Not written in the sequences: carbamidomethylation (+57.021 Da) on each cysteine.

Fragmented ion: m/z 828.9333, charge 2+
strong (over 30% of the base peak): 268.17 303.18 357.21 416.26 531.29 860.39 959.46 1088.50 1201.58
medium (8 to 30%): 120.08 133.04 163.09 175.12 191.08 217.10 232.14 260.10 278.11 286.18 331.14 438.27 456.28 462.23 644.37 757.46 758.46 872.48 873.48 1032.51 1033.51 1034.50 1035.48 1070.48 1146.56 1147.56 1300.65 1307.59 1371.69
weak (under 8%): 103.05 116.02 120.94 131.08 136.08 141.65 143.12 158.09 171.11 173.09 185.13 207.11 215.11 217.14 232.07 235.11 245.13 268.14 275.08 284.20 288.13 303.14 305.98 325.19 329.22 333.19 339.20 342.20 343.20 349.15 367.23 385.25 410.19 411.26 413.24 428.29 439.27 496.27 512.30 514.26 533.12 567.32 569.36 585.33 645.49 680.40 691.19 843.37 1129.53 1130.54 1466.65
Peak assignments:
y1 +R	175.12
y3 +AS	333.19
y4 +E	462.23
y7 +PWD	860.39
y8 +V	959.46
y9 +E	1088.50
y10 +I	1201.58
y11 +V	1300.65
y12 +A	1371.69
b2 +AT	173.09
b3 +I	286.18
b4 +A	357.21
b5 +V	456.28
b6 +I	569.36
y1-NH3	158.09
y7-NH3	843.37
y9-H2O	1070.48
b3-H2O	268.17
b4-H2O	339.20
b5-H2O	438.27
b7-H2O	680.40
a4	329.22
a5	428.29
int. AV-CO	143.12
int. AV	171.11
int. IA	185.13
int. IAV	284.20
int. VIE	342.20
int. TIAV	385.25
int. AVIE	413.24
Leading candidate: ATIAVIEVPWDEASR
Match confidence: confident
Chemical formula: C74H117N19O24; Calculated mass: 1655.8519 Da; Error: +0.1 ppm; Backbone bonds with an ion: 10 of 14; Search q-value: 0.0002; Precursor neutral mass: 1655.852 Da; Stretches of unproven order: A1-T2, P9-D11, A13-S14

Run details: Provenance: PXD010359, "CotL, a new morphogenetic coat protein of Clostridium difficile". Source species: Clostridioides difficile 630. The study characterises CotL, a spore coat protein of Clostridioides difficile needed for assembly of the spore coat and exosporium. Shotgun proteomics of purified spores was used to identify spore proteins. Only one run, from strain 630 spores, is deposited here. Sample conditions: strain: 630; material: spores; extract: total spore proteins, urea 8 M. Proteolysis was carried out with trypsin. Data were collected with HCD fragmentation on Q Exactive HF.